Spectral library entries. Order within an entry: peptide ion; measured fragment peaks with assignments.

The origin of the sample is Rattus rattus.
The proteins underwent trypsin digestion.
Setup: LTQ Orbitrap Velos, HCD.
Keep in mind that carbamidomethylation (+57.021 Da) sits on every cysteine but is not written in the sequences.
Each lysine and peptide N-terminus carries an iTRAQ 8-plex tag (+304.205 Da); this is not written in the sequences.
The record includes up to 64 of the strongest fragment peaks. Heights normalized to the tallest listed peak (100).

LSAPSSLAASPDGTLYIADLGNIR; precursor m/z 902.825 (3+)
136.08 [19] [immonium Y]
143.10 [9]
145.10 [6]
157.10 [5] [internal PS-CO]
158.09 [8] [y1-NH3+]
159.08 [9] [internal SA]
167.08 [13] [internal PS-H2O]
175.12 [33] [y1+]
185.09 [13] [internal PS]
201.12 [6] [internal SL]
201.18 [10]
203.19 [7]
213.09 [33] [internal PD]
236.10 [22]
249.16 [10] [internal LY-CO]
254.11 [14]
254.15 [7] [internal SLA-H2O]
256.09 [6]
270.11 [23] [internal PDG]
271.18 [9] [y2-NH3+]
272.16 [6] [internal SLA]
277.15 [7] [internal LY]
285.16 [16] [internal LGN]
288.20 [8] [y2+]
300.16 [7] [internal IAD]
304.23 [6]
305.21 [9] [cleaved tag]
307.14 [6]
309.12 [5]
325.15 [7]
335.13 [7]
353.15 [36]
371.16 [13] [internal ASPD]
371.72 [7]
385.22 [8] [y3-NH3+]
406.23 [16]
415.24 [12]
418.29 [54] [b1+]
438.24 [7]
445.12 [28]
456.24 [6] [internal PSSLA]
459.27 [18] [y4+]
466.23 [7]
471.78 [7]
487.32 [31] [b2-H2O+]
505.33 [35] [b2+]
548.37 [10] [a3+]
558.35 [35] [b3-H2O+]
572.35 [86] [y5+]
576.36 [100] [b3+]
687.38 [12] [y6+]
742.44 [15] [b5-H2O+]
758.41 [24] [y7+]
760.45 [10] [b5+]
829.47 [55] [b6-H2O+]
847.48 [38] [b6+]
871.50 [23] [y8+]
932.58 [5] [a7+]
960.56 [16] [b7+]
1031.60 [17] [b8+]
1034.56 [30] [y9+]
1102.65 [8] [b9+]
1147.62 [6]
1515.81 [8]
Chance of being right: 0.99

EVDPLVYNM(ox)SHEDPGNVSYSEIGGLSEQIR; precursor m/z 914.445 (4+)
102.06 [3] [immonium E]
110.07 [3] [immonium H]
136.08 [44] [immonium Y]
158.09 [3] [y1-NH3+]
175.12 [17] [y1+]
189.09 [3] [internal SE-CO]
197.13 [3]
199.07 [4] [internal SE-H2O]
201.18 [3]
217.08 [11] [internal SE]
223.11 [11] [internal SY-CO]
228.13 [2] [internal IGG]
233.09 [5] [internal SY-H2O]
251.10 [6] [internal SY]
269.13 [7] [internal PGN]
288.20 [5] [y2+]
320.13 [8]
345.14 [4] [internal SEQ]
362.14 [3]
368.19 [4] [internal PGNV]
373.20 [11]
416.26 [9] [y3+]
420.19 [2]
434.25 [20] [b1+]
469.17 [3] [internal SHED]
505.33 [2] [a2+]
533.32 [10] [b2+]
545.30 [10] [y4+]
630.34 [3] [b3-H2O+]
632.34 [29] [y5+]
648.35 [72] [b3+]
745.42 [13]
802.45 [31] [y7+]
830.49 [3] [a5+]
841.45 [3] [y8-H2O+]
842.44 [4] [y8-NH3+]
858.49 [22] [b5+]
859.47 [100] [y8+]
867.92 [4] [b12++]
868.41 [5] [b12++ isotope]
893.43 [10]
893.93 [14]
916.92 [4] [b13-NH3++]
925.43 [26] [b13++]
929.56 [2] [a6+]
957.55 [17] [b6+]
970.97 [2]
972.55 [24] [y9+]
1002.47 [6] [b15++]
1002.97 [8] [b15++ isotope]
1027.50 [3]
1028.00 [7]
1050.99 [3] [b16-NH3++]
1059.49 [15] [b16++]
1101.60 [6] [y10+]
1109.02 [5] [b17++]
1110.04 [3]
1112.03 [4]
1120.63 [3] [b7+]
1138.52 [3]
1143.55 [4] [b18-H2O++]
1144.03 [10] [b18-NH3++]
1188.62 [10] [y11+]
1202.52 [3]
Chance of being right: 0.99

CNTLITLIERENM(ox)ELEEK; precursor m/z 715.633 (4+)
102.06 [17] [immonium E]
139.09 [9]
141.09 [12]
143.10 [13]
145.10 [12]
147.11 [11]
187.14 [22] [internal TL-CO]
197.13 [13] [internal TL-H2O]
198.09 [8]
199.18 [9]
201.18 [52]
203.18 [30]
205.19 [13]
215.14 [28] [internal TL]
219.19 [39]
221.19 [26]
223.20 [13]
305.21 [20] [cleaved tag]
310.21 [9]
317.67 [18]
326.67 [10]
331.66 [56]
340.67 [84]
374.24 [10]
388.21 [19]
397.21 [12]
445.12 [16]
451.32 [82] [y1+]
465.24 [36] [b1+]
495.27 [15]
504.28 [17]
562.35 [19] [y2-H2O+]
579.28 [41] [b2+]
580.36 [59] [y2+]
636.30 [16]
652.33 [9] [a3+]
662.32 [54] [b3-H2O+]
680.33 [100] [b3+]
691.39 [14] [y3-H2O+]
709.40 [46] [y3+]
749.38 [10] [y9++]
765.42 [13] [a4+]
775.41 [17] [b4-H2O+]
781.90 [9]
793.42 [100] [b4+]
822.49 [11] [y4+]
838.45 [15] [y11-CH4SO++]
870.44 [14] [y11++]
881.47 [18] [b12++]
894.99 [10]
906.50 [30] [b5+]
918.40 [13]
923.00 [8]
945.51 [24] [y13-CH4SO++]
974.03 [10]
977.51 [14] [y13++]
987.52 [21]
989.54 [32] [b6-H2O+]
1002.05 [14]
1003.48 [9]
1005.52 [12]
1007.55 [14] [b6+]
1019.52 [30] [b14++]
1132.52 [10]
Chance of being right: 0.99

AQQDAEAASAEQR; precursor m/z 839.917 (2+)
101.07 [4] [immonium Q]
130.09 [4]
141.09 [7]
143.10 [5]
144.10 [4]
145.10 [7]
147.11 [6]
158.09 [7] [y1-NH3+]
158.12 [30]
175.12 [24] [y1+]
188.13 [21]
190.07 [4]
201.09 [6]
201.18 [24]
202.14 [4]
203.18 [10]
212.10 [5]
219.19 [6]
226.12 [4]
240.10 [7]
252.10 [4]
268.14 [5]
269.12 [5]
272.12 [5] [internal AEA]
286.15 [12] [y2-NH3+]
303.18 [29] [y2+]
304.23 [8]
305.21 [5] [cleaved tag]
316.12 [4] [internal DAE]
333.20 [13]
335.15 [6]
341.15 [4]
348.25 [5] [a1+]
355.12 [6]
375.25 [16]
376.25 [33] [b1+]
377.19 [17]
380.16 [5]
398.16 [4]
426.16 [6]
429.09 [28]
444.24 [23]
444.58 [38]
444.73 [6]
444.77 [19]
444.91 [32]
445.12 [100]
445.24 [26]
448.30 [4]
476.31 [4] [a2+]
504.30 [10] [b2+]
520.32 [15]
562.37 [9]
564.31 [4]
590.29 [4] [y5+]
653.36 [6]
661.33 [7] [y6+]
732.36 [17] [y7+]
747.39 [10] [b4+]
818.42 [4] [b5+]
861.41 [4] [y8+]
932.44 [18] [y9+]
947.47 [5] [b6+]
1047.47 [4] [y10+]
Chance of being right: 0.99

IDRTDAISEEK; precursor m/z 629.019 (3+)
102.05 [7] [immonium E]
112.09 [2] [immonium R-NH3]
128.06 [2]
129.10 [4]
130.09 [4]
136.08 [3]
139.09 [4]
141.09 [8]
143.10 [7]
145.10 [7]
147.11 [5]
157.10 [4]
158.09 [3]
159.10 [7]
161.11 [7]
163.11 [8]
165.12 [3]
175.12 [11]
187.13 [3]
188.11 [3]
189.09 [3]
201.18 [37]
203.18 [20]
205.19 [12]
217.08 [5]
219.19 [15]
221.19 [7]
223.20 [4]
232.14 [3]
233.13 [2]
255.11 [2]
258.14 [4]
272.17 [4]
305.21 [6] [cleaved tag]
344.16 [3]
345.21 [4] [b3++]
373.18 [5] [internal DRT]
417.26 [5]
418.29 [11] [b1+]
429.09 [14]
434.25 [3]
444.76 [3]
445.12 [100]
445.26 [7]
451.31 [9] [y1+]
452.75 [3]
453.25 [45] [b5++]
488.77 [11] [b6++]
531.32 [5]
533.32 [11] [b2+]
545.31 [4] [b7++]
579.82 [4] [b8-H2O++]
580.37 [3] [y2+]
588.83 [3] [b8++]
601.29 [4]
653.36 [2] [b9++]
790.93 [2]
796.43 [4] [y4+]
888.47 [9] [b5-NH3+]
905.50 [16] [b5+]
959.51 [5] [b6-NH3+]
976.53 [6] [b6+]
1048.51 [2]
1061.63 [4]
Chance of being right: 0.99